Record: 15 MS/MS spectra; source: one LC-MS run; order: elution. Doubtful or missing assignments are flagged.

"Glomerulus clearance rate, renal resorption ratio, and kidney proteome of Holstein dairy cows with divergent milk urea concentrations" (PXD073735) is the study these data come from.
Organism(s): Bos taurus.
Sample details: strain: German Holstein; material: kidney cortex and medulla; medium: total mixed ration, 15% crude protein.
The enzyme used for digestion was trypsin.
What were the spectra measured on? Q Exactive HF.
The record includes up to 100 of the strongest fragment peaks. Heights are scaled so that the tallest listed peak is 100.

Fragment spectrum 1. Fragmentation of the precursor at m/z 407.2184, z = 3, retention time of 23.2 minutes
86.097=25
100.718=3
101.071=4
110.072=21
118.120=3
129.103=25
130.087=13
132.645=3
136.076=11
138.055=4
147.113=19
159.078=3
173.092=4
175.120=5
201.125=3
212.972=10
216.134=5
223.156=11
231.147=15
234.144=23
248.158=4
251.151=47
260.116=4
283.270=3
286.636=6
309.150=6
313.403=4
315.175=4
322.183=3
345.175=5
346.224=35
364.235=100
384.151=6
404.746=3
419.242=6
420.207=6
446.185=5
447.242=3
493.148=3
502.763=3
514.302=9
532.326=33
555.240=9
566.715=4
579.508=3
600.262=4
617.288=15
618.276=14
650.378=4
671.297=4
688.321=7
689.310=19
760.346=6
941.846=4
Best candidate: HLIPAANT(-h2o)GESK
Conf.: 0.85
Runners-up: none in contention
Mods: dehydration on T8 | Calculated mass: 1218.6357 Da | Measured neutral mass: 1218.633 Da
Peaks accounted for: 86.097 immonium L/I | 110.072 immonium H | 129.103 y1-H2O | 130.087 y1-NH3 | 147.113 y1 | 173.092 y3-H2O 2+ | 216.134 y2-H2O | 223.156 a2 | 231.147 b4 2+ | 234.144 y2 | 251.151 b2 | 309.150 y6 2+ | 345.175 y3-H2O | 346.224 b3-H2O | 364.235 b3 | 384.151 internal NT(-h2o)GE | 420.207 y4 | 532.326 b5 | 600.262 y6-NH3 | 617.288 y6 | 671.297 y7-NH3 | 688.321 y7

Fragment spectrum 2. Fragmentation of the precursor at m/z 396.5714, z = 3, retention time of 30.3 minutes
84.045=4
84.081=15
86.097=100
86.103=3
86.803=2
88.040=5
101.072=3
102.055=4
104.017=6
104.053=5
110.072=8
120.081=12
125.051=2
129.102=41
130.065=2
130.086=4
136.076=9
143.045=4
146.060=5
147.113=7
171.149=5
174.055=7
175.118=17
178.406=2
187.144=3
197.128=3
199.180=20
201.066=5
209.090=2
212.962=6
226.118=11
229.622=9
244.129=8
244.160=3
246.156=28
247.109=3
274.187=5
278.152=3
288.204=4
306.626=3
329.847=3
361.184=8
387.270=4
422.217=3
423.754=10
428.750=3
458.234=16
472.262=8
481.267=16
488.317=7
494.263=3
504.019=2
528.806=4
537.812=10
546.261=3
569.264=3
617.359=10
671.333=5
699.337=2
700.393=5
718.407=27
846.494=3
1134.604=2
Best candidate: IIN(deam)KTETLVR
Conf.: 0.99
Runners-up: none in contention
Mods: deamidation on N3 | Calculated mass: 1186.6921 Da | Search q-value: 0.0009 | Measured neutral mass: 1186.692 Da
Peaks accounted for: 84.045 immonium E-H2O | 84.081 immonium K-NH3 | 86.097 immonium L/I | 102.055 immonium E | 175.118 y1 | 199.180 a2 | 244.129 internal N(deam)K | 274.187 y2 | 387.270 y3 | 423.754 y7 2+ | 472.262 y8-H2O 2+ | 481.267 y8 2+ | 488.317 y4 | 528.806 y9-H2O 2+ | 537.812 y9 2+ | 617.359 y5 | 718.407 y6 | 846.494 y7

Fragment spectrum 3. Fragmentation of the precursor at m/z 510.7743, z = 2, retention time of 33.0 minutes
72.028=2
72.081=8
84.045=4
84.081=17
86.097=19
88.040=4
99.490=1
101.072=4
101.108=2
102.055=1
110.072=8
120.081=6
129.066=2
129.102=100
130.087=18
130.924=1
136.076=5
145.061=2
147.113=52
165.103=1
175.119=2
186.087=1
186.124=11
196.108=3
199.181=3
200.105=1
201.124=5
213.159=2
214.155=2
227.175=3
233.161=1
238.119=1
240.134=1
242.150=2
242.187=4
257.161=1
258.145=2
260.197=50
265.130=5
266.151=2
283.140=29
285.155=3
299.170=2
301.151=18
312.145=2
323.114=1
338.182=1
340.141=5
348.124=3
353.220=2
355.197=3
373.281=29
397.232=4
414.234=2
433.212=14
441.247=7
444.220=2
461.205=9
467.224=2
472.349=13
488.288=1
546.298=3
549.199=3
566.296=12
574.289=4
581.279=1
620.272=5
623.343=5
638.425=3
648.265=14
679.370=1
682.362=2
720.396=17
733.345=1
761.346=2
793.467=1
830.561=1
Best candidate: DGKPC(triox)VIIK
Conf.: 0.90
Runners-up: none in contention
Mods: trioxidation on C5 | Calculated mass: 1019.5321 Da | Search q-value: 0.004 | Measured neutral mass: 1019.534 Da
Peaks accounted for: 72.081 immonium V | 84.081 immonium K-NH3 | 86.097 immonium L/I | 88.040 a1 | 101.108 immonium K | 129.102 y1-H2O | 130.087 y1-NH3 | 145.061 a2 | 147.113 y1 | 186.124 internal GK | 199.181 internal II-CO | 213.159 internal VI | 227.175 internal II | 242.187 y2-H2O | 260.197 y2 | 283.140 b3-H2O | 301.151 b3 | 348.124 internal PC(triox)V | 373.281 y3 | 461.205 internal PC(triox)VI | 472.349 y4 | 549.199 b5 | 574.289 internal PC(triox)VII | 620.272 a6 | 623.343 y5 | 648.265 b6 | 720.396 y6 | 761.346 b7

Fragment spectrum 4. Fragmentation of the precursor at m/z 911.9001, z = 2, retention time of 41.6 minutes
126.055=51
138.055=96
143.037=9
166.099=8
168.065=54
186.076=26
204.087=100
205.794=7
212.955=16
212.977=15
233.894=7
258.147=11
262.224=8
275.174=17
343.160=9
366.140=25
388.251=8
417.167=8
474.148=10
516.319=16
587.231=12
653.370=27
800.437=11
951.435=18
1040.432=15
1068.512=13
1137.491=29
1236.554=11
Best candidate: LNDEDVGEC(triox)FHQIQK
Conf.: 0.90
Runners-up: none in contention
Mods: trioxidation on C9 | Calculated mass: 1821.7839 Da | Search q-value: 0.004 | Measured neutral mass: 1821.786 Da
Peaks accounted for: 258.147 y2-NH3 | 275.174 y2 | 343.160 b3 | 388.251 y3 | 474.148 internal NDED | 516.319 y4 | 587.231 b5 | 653.370 y5 | 800.437 y6 | 951.435 y7 | 1137.491 y9 | 1236.554 y10

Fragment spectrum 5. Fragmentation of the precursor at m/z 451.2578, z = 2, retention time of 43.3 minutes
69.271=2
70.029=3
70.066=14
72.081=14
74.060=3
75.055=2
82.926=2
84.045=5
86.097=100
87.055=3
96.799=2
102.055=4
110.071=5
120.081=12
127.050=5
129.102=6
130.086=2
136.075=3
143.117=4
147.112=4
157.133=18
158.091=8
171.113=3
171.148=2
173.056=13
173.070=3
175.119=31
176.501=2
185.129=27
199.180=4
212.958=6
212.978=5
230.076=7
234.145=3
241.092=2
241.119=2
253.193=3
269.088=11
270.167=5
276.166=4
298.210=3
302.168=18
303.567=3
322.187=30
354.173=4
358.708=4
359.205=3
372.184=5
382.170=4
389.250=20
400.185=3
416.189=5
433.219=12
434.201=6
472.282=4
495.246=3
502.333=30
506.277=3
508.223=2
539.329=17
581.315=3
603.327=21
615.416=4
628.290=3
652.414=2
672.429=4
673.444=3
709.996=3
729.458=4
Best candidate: GN(deam)GGLILTR
Conf.: 0.98
Runners-up: none in contention
Mods: deamidation on N2 | Calculated mass: 900.5029 Da | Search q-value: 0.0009 | Measured neutral mass: 900.501 Da
Peaks accounted for: 74.060 immonium T | 86.097 immonium L/I | 143.117 internal GL-CO | 158.091 y1-NH3 | 171.113 internal GL | 173.056 b2 | 175.119 y1 | 230.076 b3 | 269.088 b4-H2O | 276.166 y2 | 372.184 a5 | 382.170 b5-H2O | 389.250 y3 | 400.185 b5 | 502.333 y4 | 615.416 y5 | 729.458 y7

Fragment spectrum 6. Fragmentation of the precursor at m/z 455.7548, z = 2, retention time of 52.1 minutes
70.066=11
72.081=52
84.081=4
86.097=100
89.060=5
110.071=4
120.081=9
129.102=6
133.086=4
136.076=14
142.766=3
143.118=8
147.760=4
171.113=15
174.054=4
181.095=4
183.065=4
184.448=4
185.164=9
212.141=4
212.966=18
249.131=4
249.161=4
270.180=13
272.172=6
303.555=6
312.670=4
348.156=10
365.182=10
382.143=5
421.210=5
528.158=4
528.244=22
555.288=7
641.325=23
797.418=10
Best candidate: LGVLYW(diox)K
Conf.: 0.90
Runners-up: none in contention
Mods: dioxidation on W6 | Calculated mass: 909.4960 Da | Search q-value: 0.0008 | Measured neutral mass: 909.495 Da
Peaks accounted for: 72.081 immonium V | 84.081 immonium K-NH3 | 86.097 immonium L/I | 129.102 y1-H2O | 136.076 immonium Y | 143.118 a2 | 171.113 b2 | 270.180 b3 | 348.156 y2-NH3 | 365.182 y2 | 528.244 y3 | 641.325 y4 | 797.418 y6

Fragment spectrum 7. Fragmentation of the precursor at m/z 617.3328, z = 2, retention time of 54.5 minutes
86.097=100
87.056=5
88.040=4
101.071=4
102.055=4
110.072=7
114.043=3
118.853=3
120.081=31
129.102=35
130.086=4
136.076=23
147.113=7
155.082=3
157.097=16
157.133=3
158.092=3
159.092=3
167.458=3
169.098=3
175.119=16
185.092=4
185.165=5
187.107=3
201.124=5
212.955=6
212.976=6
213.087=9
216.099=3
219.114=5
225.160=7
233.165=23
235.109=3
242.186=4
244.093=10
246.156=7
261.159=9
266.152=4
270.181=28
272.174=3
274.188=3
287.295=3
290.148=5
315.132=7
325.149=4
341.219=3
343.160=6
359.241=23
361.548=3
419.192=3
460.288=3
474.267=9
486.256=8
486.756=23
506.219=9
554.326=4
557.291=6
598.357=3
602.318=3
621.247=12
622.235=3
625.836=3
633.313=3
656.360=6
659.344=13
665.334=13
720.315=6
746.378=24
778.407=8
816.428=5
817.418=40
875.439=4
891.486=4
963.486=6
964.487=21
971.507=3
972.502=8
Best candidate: GVLFASGQN(deam)LAR
Conf.: 0.98
Runners-up: none in contention
Mods: deamidation on N9 | Calculated mass: 1232.6513 Da | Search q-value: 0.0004 | Measured neutral mass: 1232.651 Da
Peaks accounted for: 86.097 immonium L/I | 101.071 immonium Q | 120.081 immonium F | 129.102 a2 | 157.097 b2 | 158.092 y1-NH3 | 175.119 y1 | 216.099 internal ASG | 219.114 internal FA | 233.165 internal LF-CO | 242.186 a3 | 244.093 internal QN(deam) | 246.156 y2 | 261.159 internal LF | 270.181 b3 | 359.241 y3 | 474.267 y4 | 659.344 y6 | 746.378 y7 | 817.418 y8 | 964.487 y9

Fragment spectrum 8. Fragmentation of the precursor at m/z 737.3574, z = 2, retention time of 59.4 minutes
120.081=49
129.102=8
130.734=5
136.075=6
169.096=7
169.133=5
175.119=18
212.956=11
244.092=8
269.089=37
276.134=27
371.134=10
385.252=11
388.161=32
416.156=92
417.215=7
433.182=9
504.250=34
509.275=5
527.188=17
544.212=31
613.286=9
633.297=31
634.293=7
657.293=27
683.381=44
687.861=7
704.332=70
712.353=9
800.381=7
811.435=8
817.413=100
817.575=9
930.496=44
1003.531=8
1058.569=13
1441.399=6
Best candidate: GN(-nh3)NFQILAESQNR
Conf.: 0.35
Runners-up: GNN(-nh3)FQILAESQNR (confidence 0.35)
Measured neutral mass: 1472.700 Da
Peaks accounted for under the best match: 120.081 immonium F | 175.119 y1 | 269.089 b3 | 276.134 internal FQ | 388.161 a4 | 416.156 b4 | 417.215 y3 | 504.250 y4 | 527.188 b5-NH3 | 544.212 b5 | 633.297 y5 | 657.293 b6 | 704.332 y6 | 800.381 y7-NH3 | 817.413 y7 | 930.496 y8 | 1058.569 y9

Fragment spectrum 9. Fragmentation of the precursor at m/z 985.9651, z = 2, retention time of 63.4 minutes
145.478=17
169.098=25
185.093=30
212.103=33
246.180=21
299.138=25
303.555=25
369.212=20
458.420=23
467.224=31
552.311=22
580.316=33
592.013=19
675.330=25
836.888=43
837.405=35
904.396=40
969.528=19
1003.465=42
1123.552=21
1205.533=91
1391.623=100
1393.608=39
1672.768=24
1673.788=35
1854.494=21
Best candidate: SPNPALWW(ox)VNDQGDEVK
Conf.: 0.75
Runners-up: none in contention
Measured neutral mass: 1969.916 Da
Peaks accounted for: 169.098 internal PA | 185.093 b2 | 212.103 internal PN | 246.180 y2 | 299.138 b3 | 467.224 b5 | 552.311 a6 | 580.316 b6 | 675.330 y6 | 836.888 y14 2+ | 904.396 y8 | 1003.465 y9 | 1205.533 y10 | 1391.623 y11 | 1672.768 y14

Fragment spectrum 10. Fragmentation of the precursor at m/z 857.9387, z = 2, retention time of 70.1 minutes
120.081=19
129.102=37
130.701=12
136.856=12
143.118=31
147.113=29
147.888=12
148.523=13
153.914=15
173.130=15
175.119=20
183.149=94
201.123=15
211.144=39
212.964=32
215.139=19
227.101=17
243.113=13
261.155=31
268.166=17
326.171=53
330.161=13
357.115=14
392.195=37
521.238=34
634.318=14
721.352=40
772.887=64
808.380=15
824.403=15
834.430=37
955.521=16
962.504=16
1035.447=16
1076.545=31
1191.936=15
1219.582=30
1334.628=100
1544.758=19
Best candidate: GLPIDE(me)NQLSLEMNK
Conf.: 0.90
Runners-up: none in contention
Mods: methylation on E6 | Calculated mass: 1713.8607 Da | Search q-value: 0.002 | Measured neutral mass: 1713.863 Da
Peaks accounted for: 129.102 y1-H2O | 143.118 a2 | 147.113 y1 | 173.130 internal LS-CO | 183.149 internal LP-CO | 201.123 internal LS | 211.144 internal LP | 261.155 y2 | 268.166 b3 | 326.171 internal PID | 392.195 y3 | 521.238 y4 | 634.318 y5 | 721.352 y6 | 772.887 y13 2+ | 834.430 y7 | 962.504 y8 | 1076.545 y9 | 1219.582 y10 | 1334.628 y11 | 1544.758 y13

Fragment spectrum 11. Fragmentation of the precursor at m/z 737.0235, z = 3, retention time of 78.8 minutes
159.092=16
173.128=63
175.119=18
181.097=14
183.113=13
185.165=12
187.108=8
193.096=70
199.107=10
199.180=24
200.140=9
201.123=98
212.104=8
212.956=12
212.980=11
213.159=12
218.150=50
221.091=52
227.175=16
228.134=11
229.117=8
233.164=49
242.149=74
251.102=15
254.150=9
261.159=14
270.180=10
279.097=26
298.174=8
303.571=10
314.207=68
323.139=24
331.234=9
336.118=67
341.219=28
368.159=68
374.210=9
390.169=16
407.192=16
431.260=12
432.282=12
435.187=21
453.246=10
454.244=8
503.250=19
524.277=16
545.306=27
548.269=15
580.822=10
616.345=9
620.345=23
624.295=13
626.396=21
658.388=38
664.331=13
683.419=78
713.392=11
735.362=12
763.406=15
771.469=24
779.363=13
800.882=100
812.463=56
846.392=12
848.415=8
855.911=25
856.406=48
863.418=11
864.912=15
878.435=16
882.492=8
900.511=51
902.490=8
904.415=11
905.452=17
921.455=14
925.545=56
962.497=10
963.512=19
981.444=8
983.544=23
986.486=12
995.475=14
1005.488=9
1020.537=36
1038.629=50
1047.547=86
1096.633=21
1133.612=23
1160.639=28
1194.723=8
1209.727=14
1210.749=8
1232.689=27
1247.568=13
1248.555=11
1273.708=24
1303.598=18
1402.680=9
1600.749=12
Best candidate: GYFIQPTVFGDVQDGMTIAK, carrying a sodium ion in place of a proton (+21.982 Da) at an undetermined site
Conf.: 0.90
Runners-up: none in contention
Measured neutral mass: 2208.049 Da
Peaks accounted for: 193.096 a2 | 200.140 y2-H2O | 201.123 y2-NH3 | 218.150 y2 | 221.091 b2 | 298.174 internal PTV | 314.207 y3-NH3 | 331.234 y3 | 368.159 b3 | 432.282 y4 | 545.306 y5-H2O | 620.345 y6 | 735.362 y7 | 800.882 y15 2+ | 846.392 y8-NH3 | 855.911 y16-H2O 2+ | 856.406 y16-NH3 2+ | 863.418 y8 | 864.912 y16 2+ | 921.455 y17 2+ | 962.497 y9 | 986.486 y18-NH3 2+ | 1247.568 b11 | 1303.598 y12 | 1402.680 y13 | 1600.749 y15

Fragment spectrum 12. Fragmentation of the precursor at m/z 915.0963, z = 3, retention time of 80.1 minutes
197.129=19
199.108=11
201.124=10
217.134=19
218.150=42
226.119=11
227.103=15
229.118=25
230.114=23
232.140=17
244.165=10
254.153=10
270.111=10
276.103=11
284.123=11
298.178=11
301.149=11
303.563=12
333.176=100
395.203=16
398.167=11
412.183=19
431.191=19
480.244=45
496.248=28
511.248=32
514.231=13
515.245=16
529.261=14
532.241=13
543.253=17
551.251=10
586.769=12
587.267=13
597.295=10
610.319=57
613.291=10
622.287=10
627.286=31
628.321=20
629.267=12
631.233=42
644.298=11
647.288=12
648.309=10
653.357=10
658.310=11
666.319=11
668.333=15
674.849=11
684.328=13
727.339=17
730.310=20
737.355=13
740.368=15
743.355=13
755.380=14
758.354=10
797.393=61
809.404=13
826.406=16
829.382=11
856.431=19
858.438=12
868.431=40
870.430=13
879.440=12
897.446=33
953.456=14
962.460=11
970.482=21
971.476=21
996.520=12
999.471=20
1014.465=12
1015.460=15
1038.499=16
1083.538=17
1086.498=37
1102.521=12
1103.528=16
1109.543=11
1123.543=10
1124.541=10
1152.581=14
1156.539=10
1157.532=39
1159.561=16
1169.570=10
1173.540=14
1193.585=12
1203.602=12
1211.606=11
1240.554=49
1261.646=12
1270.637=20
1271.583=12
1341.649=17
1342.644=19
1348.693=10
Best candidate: SAAPGGGSVAAASAAM(ox)GAALASMAGLMTYGR with an M+1 precursor
Conf.: 0.90
Runners-up: none in contention
Mods: oxidation on M16 | Calculated mass: 2741.2935 Da | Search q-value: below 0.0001 | Measured neutral mass: 2742.267 Da (M+1 peak)
Peaks accounted for: 226.119 internal APG | 230.114 b3 | 232.140 y2 | 301.149 internal GGSV | 395.203 y3 | 496.248 y4 | 627.286 y5 | 666.319 b9-H2O | 684.328 b9 | 737.355 b10-H2O | 740.368 y6 | 755.380 b10 | 797.393 y7 | 826.406 b11 | 868.431 y8 | 879.440 b12-H2O | 897.446 b12 | 999.471 y9 | 1086.498 y10 | 1157.532 y11 | 1270.637 y12 | 1341.649 y13 | 1342.644 y13 isotope

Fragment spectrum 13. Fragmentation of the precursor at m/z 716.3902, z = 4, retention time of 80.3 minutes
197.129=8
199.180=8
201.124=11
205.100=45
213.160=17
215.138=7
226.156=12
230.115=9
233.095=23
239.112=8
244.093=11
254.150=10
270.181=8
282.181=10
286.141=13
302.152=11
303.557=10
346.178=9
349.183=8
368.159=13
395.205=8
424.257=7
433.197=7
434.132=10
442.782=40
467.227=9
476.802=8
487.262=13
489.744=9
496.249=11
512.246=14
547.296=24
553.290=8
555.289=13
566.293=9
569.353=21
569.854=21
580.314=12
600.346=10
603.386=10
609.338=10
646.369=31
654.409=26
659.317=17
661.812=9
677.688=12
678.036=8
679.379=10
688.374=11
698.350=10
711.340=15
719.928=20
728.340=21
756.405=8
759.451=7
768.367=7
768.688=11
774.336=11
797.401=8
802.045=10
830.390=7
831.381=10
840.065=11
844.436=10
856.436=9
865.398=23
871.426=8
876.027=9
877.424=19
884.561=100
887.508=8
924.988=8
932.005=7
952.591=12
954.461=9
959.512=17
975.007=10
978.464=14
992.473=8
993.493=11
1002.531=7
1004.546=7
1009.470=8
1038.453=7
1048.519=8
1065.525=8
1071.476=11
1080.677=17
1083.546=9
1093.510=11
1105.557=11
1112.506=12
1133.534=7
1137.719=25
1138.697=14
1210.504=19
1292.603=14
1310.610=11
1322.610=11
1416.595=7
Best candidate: IVGYFVSGC(pam)DPTIMGIGPVPAISGALKK with an M+1 precursor
Conf.: 0.90
Runners-up: none in contention
Mods: propionamide on C9 | Calculated mass: 2860.5231 Da | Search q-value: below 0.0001 | Measured neutral mass: 2861.532 Da (M+1 peak)
Peaks accounted for: 213.160 b2 | 254.150 internal GPV | 270.181 b3 | 282.181 internal PAI | 302.152 internal IMG | 346.178 internal TIM | 368.159 internal GYF | 434.132 internal SGC(pam)D | 442.782 y9 2+ | 467.227 internal VGYF | 569.353 y12 2+ | 569.854 y12 2+ isotope | 580.314 b5 | 603.386 y6 | 654.409 y14 2+ | 679.379 b6 | 719.928 y15 2+ | 884.561 y9 | 1080.677 y11 | 1112.506 b10 | 1292.603 b12-H2O | 1310.610 b12

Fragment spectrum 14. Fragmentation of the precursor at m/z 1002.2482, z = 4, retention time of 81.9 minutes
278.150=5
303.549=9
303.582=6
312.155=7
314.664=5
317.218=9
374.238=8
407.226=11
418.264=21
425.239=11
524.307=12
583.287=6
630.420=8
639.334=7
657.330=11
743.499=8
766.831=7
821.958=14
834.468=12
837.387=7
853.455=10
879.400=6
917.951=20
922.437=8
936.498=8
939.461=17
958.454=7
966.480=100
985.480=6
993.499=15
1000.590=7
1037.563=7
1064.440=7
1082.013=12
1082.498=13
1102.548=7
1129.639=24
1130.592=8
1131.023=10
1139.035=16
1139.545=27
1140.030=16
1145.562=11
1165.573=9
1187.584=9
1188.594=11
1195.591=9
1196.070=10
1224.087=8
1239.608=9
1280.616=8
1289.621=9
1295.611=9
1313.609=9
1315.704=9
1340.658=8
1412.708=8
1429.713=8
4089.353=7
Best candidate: EVLTVDLTTTNLEWLNGC(pam)PPPYHTFEEPTYVNLK with an M+1 precursor
Conf.: 0.45
Runners-up: EVLTVDLTTTN(deam)LEWLNGC(pam)PPPYHTFEEPTYVNLK (confidence 0.45)
Measured neutral mass: 4004.964 Da (M+1 peak)
Peaks accounted for under the best match: 374.238 y3 | 425.239 b4-H2O | 524.307 b5-H2O | 639.334 b6-H2O | 834.468 y7 | 853.455 b8-H2O | 917.951 y15 2+ | 966.480 y16 2+ | 1082.013 y18 2+ | 1139.035 y19 2+ | 1139.545 y19 2+ isotope | 1195.591 y20 2+ | 1239.608 y10 | 1340.658 y11 | 1412.708 b13-NH3

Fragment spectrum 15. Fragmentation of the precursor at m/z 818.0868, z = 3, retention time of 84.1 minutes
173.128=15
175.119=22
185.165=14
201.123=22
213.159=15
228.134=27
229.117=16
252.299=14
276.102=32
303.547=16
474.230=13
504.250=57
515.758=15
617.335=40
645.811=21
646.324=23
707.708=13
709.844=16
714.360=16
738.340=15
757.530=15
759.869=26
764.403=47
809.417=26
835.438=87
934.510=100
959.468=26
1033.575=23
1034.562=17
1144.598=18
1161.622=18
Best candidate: LSLNC(pam)TQQALM(ox)QVVAFLSQNR with an M+1 precursor
Conf.: 0.98
Runners-up: none in contention
Mods: propionamide on C5 and oxidation on M11 | Calculated mass: 2450.2410 Da | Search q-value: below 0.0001 | Measured neutral mass: 2451.239 Da (M+1 peak)
Peaks accounted for: 173.128 a2 | 175.119 y1 | 201.123 b2 | 228.134 internal LN | 276.102 internal C(pam)T | 504.250 y4 | 617.335 y5 | 646.324 y11-NH3 2+ | 764.403 y6 | 835.438 y7 | 934.510 y8 | 959.468 b8 | 1033.575 y9 | 1144.598 y10-NH3